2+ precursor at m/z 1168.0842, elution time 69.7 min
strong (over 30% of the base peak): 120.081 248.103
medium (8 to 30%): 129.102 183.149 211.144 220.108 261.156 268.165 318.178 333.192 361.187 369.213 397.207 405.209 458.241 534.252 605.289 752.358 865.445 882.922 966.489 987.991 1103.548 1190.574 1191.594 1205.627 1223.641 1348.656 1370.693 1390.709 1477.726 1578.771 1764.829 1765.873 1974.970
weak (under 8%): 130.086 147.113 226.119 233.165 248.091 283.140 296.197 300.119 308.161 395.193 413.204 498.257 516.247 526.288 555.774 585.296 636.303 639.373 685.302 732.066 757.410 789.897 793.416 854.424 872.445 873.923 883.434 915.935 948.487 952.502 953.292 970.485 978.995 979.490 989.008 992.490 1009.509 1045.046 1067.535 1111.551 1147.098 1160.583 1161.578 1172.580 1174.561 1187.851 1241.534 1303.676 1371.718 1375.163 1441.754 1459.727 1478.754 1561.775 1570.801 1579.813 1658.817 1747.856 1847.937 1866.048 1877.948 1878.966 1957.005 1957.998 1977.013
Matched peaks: 147.113 y1, 261.156 y2, 318.178 y3, 405.209 y4, 534.252 y5, 605.289 y6, 752.358 y7, 865.445 y8, 966.489 y9, 1103.548 y10, 1190.574 y11, 1303.676 y12, 1390.709 y13, 1477.726 y14, 1578.771 y15, 789.897 y15 2+, 1764.829 y17, 882.922 y17 2+, 1974.970 y19, 987.991 y19 2+, 248.103 b2, 361.187 b3, 458.241 b4, 1009.509 b19 2+, 129.102 y1-H2O, 130.086 y1-NH3, 516.247 y5-H2O, 948.487 y9-H2O, 1172.580 y11-H2O, 1459.727 y14-H2O, 873.923 y17-H2O 2+, 978.995 y19-H2O 2+, 979.490 y19-NH3 2+, 220.108 a2, 333.192 a3, 183.149 int IP-CO, 211.144 int IP, 268.165 int PLG, 397.207 int PLGE, 498.257 int PLGET, 120.081 immonium F
Match: (carb)-GFIPLGETSSLSHTLFAESGNK (almost certain)
Mods: carbamylation on the N-terminus | Elemental formula: C103H159N27O35 | Theoretical neutral mass: 2334.1492 Da | Share of listed intensity explained: 67% | Protein's organism: Homo sapiens | Order not fixed by the main ion series: G1-F2, G6-E7

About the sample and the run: In terms of species, the sample is from Homo sapiens. Sample details: clinical group: histologically normal; time: adult; material: monocytes; extract: basic reversed-phase peptide fractionation; method: basic reversed-phase fractionation, LTQ Orbitrap Elite; fraction: 03. Which fragmentation method? HCD.